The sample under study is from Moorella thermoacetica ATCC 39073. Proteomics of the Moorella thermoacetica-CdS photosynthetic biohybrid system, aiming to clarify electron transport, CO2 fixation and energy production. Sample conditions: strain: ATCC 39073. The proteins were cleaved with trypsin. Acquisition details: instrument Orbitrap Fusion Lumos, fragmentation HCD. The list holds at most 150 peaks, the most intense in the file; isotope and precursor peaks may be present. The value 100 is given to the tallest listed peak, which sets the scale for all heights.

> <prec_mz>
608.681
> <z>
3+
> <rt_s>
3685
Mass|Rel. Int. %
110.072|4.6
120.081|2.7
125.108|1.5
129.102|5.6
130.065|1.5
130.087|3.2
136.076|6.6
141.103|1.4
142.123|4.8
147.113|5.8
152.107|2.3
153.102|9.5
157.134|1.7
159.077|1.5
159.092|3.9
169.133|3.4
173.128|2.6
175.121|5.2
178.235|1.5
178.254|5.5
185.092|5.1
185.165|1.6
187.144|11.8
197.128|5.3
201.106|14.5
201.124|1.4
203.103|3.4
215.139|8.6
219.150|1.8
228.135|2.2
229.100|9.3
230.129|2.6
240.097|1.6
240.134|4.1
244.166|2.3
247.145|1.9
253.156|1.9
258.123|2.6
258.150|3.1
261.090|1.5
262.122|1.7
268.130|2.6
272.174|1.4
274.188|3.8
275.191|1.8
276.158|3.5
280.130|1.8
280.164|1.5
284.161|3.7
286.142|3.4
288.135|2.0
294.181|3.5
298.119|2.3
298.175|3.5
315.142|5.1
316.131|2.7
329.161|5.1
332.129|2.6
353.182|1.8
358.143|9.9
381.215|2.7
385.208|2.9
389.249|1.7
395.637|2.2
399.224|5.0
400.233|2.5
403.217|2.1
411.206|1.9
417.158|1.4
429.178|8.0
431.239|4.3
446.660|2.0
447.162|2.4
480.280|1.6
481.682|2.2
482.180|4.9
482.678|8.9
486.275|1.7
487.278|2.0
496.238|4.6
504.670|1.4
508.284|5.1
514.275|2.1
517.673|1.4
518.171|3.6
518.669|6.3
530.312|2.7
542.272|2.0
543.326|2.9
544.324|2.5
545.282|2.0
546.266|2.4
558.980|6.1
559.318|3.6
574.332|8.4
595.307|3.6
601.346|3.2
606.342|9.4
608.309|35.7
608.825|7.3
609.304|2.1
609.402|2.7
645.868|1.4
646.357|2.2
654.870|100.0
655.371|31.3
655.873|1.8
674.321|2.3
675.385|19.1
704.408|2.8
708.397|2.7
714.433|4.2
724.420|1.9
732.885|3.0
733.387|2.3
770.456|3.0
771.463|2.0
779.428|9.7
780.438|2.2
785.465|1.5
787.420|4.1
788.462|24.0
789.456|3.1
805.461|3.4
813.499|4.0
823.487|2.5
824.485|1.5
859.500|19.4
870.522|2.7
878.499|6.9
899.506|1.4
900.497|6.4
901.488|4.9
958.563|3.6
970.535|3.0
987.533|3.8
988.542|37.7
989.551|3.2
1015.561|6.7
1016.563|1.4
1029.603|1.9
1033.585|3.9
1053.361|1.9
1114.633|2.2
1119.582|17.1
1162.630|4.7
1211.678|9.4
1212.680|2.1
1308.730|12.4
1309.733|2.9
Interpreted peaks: 110.07 -> imm H | 129.10 -> y1-18 | 130.09 -> y1-17 | 136.08 -> imm Y | 147.11 -> y1 | 187.14 -> a2 | 197.13 -> b2-18 | 215.14 -> b2 | 276.16 -> y2 | 294.18 -> int. VPP | 298.18 -> b3-18 | 381.22 -> y7-18^2 | 399.22 -> b4-18 | 403.22 -> int. TTTV | 431.24 -> y8-17^2 | 496.24 -> y4 | 508.28 -> y9^2 | 530.31 -> int. PPVHV | 595.31 -> y5 | 601.35 -> int. PPVHVA | 606.34 -> y11^2 | 645.87 -> y12-18^2 | 646.36 -> y12-17^2 | 654.87 -> y12^2 | 655.37 -> y12^2 isotope | 655.87 -> y12^2 2nd isotope | 704.41 -> y13^2 | 708.40 -> y6 | 779.43 -> y7 | 780.44 -> y7 isotope | 805.46 -> y15^2 | 878.50 -> y8 | 1015.56 -> y9 | 1016.56 -> y9 isotope | 1114.63 -> y10 | 1211.68 -> y11 | 1212.68 -> y11 isotope | 1308.73 -> y12 | 1309.73 -> y12 isotope
Ranked matches:
1. LTTTVPPVHVAIVGYEK - 99%
PTMs: none
Molecular formula: C85H138N20O24
Monoisotopic mass: 1823.0193 Da
Matched intensity: 38%
Bond coverage: 13 of 16
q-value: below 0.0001
Measured neutral mass: 1823.021 Da
Order taken from the database: L1-T2, G14-Y15